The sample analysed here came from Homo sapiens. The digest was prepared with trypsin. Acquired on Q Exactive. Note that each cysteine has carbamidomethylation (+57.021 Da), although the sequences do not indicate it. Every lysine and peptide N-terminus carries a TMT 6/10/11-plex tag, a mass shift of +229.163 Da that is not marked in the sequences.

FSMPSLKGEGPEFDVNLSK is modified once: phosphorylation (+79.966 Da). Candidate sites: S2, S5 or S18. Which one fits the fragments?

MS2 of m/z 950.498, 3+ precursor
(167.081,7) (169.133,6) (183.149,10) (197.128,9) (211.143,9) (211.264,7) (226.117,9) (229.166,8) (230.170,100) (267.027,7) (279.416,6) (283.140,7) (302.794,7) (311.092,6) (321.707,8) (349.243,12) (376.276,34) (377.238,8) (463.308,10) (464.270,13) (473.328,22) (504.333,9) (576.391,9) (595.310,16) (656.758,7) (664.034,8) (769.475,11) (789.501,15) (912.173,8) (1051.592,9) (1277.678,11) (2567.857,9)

The modification is located at S5, i.e. FSMPS(ph)LKGEGPEFDVNLSK. b2 at 464.270 and b3 at 595.310 will fit S5 but will not fit S2. The evidence from y2 at 463.308, y5 at 789.501 and y7 at 1051.592 fits S5 and not S18.

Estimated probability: 99%
Ion assignments:
y1 376.276
y2 463.308
y3 576.391
y5 789.501
y7 1051.592
b1 377.238
b2 464.270
b3 595.310
a1 349.243
intact tag 230.170